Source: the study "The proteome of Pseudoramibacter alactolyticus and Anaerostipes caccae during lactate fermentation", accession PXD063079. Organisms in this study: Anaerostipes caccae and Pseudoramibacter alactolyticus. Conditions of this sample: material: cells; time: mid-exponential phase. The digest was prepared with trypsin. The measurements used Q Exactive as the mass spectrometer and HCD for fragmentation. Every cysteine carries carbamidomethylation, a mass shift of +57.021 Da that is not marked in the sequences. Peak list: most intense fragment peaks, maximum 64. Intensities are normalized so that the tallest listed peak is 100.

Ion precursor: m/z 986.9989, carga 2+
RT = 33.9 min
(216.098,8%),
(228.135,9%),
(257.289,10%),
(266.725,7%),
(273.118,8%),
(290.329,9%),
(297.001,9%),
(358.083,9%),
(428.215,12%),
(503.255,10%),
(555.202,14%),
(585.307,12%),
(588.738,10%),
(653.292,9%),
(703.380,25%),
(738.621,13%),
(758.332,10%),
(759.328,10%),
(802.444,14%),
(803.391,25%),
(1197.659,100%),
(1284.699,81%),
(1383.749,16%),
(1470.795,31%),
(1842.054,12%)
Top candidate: NTGTESVSPGQIVTVNVDR (very high)
Mods: none
Molecular formula: C81H137N25O32
Theoretical neutral mass: 1971.9861 Da
Share of listed intensity explained: 71%
Bond coverage: 9 of 18
Organism: Anaerostipes caccae
Neutral mass: 1971.983 Da
Residues whose order the peaks leave open: N1-T2, T4-E5, P9-I12, T14-V15, N16-R19
Fragment assignments: y11 1197.659; y12 1284.699; y14 1470.795; y6 703.380; y13 1383.749; y7 802.444; y5-NH3 585.307; internal-VNVD 428.215; y4 503.255; b8-NH3 759.328; b8-H2O 758.332; b2 216.098; b3 273.118